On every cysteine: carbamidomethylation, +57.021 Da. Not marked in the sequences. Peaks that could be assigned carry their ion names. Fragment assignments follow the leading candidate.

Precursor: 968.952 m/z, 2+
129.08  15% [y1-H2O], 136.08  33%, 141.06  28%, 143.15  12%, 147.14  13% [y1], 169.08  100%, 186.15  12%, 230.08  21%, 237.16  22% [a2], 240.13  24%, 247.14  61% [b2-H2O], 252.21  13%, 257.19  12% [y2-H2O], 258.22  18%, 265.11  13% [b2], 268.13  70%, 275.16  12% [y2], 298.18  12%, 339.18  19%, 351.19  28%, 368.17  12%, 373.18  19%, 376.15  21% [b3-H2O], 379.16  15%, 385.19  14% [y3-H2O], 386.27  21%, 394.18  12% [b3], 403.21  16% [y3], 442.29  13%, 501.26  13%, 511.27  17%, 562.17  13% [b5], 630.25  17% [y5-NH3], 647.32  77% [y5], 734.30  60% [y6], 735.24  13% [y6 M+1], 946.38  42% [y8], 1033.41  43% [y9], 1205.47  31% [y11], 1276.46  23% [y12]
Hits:
1. YTEPAVAGDSPDSPFQQK | 0.99
Modifications: none
Molecular formula: C85H125N21O31
Calculated monoisotopic mass: 1935.8850 Da
Share of listed intensity explained: 52%
Backbone bonds with an ion: 12 of 17
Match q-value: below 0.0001
Stretches of unproven order: Y1-T2, P4-A5, G8-D9, P11-D12, P14-F15

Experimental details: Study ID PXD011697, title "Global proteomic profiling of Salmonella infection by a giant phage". Sample source (organism): Salmonella phage SPN3US. Peptides were produced with trypsin as the protease. Recorded on Orbitrap Fusion Lumos. Fragment m/z values are accurate only to about 0.5.